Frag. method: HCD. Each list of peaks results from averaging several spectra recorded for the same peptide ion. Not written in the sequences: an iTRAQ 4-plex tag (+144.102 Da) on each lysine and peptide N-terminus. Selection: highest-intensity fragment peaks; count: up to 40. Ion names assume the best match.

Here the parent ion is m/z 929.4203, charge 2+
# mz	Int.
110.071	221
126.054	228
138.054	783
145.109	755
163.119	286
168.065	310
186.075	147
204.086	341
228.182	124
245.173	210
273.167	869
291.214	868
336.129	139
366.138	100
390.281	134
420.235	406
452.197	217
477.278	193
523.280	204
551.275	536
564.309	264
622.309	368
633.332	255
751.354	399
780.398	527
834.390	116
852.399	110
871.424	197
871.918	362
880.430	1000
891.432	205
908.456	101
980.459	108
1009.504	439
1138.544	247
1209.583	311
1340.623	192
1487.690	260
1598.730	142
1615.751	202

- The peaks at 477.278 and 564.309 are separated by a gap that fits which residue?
  The match is serine (S): gap 87.031, residue mass 87.032.

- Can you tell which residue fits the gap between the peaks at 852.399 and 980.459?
  The gap comes to 128.060. The residue that fits is glutamine (Q), residue mass 128.059.

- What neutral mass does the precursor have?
  Applying (m/z − 1.00728) × 2 yields 1856.826 Da.

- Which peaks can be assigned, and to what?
  tag ion 145.109 | a1 245.173 | b1 273.167 | y1 291.214 | b2 420.235 | y3 477.278 | a3 523.280 | b3 551.275 | y4 564.309 | b4 622.309 | y5-H3PO4 633.332 | b5 751.354 | y6-H3PO4 780.398 | b6-H2O 834.390 | b6 852.399 | precursor-H3PO4^2 880.430 | y7-H3PO4 908.456 | b7 980.459 | y8-H3PO4 1009.504 | y9-H3PO4 1138.544 | y10-H3PO4 1209.583 | y12-H3PO4 1487.690

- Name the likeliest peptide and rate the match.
  QFMAETQFS(+79.97)SGEK, very likely, 95%

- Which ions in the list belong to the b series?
  b1, b2, b3, b4, b5, b6 and b7.

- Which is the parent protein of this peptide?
  Caprin-1 (Caprin1, Q60865), residues 296 to 308.

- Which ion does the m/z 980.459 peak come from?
  m/z 980.459 is identified as b7, representing the first 7 residues (QFMAETQ), charge 1+.

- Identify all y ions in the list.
  y1, y3 and y4.